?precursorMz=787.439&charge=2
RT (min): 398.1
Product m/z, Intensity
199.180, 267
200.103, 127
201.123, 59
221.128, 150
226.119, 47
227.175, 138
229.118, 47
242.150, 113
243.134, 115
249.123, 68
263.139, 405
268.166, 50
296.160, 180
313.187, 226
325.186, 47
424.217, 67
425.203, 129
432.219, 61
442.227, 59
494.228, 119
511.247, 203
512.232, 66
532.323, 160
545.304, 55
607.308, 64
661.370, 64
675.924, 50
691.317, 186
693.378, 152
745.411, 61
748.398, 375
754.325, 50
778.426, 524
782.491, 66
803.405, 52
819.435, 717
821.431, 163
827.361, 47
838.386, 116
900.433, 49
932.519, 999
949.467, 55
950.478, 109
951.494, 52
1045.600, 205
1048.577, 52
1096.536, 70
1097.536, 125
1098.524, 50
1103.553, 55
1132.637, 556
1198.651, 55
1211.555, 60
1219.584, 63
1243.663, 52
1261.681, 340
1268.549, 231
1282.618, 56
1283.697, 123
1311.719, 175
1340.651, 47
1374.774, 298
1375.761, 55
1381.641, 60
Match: QALESILASERLPF (high)
PTMs: none | Calculated monoisotopic mass: 1572.8512 Da | Explained intensity: 68% | Backbone bonds with an ion: 11 of 13 | Taxon: Homo sapiens
Ions assigned: 199.18 IL-28 internal | 200.10 b2 | 201.12 SI internal | 227.18 IL internal | 243.13 LE internal | 263.14 y2 | 296.16 b3-17 | 313.19 b3 | 424.22 b4-18 | 425.20 b4-17 | 442.23 b4 | 511.25 b5-18 | 512.23 b5-17 | 532.32 y4 | 661.37 y5 | 748.40 y6 | 778.43 precursor-18^2+ | 819.44 y7 | 932.52 y8 | 1045.60 y9 | 1132.64 y10 | 1198.65 b11 | 1243.66 y11-18 | 1261.68 y11 | 1311.72 b12 | 1374.77 y12

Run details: Sample: Homo sapiens. The sample: material: cell lysate tryptic digest; method: 1D RP UHPLC-MS/MS, 600 min gradient. The fragments were produced by HCD.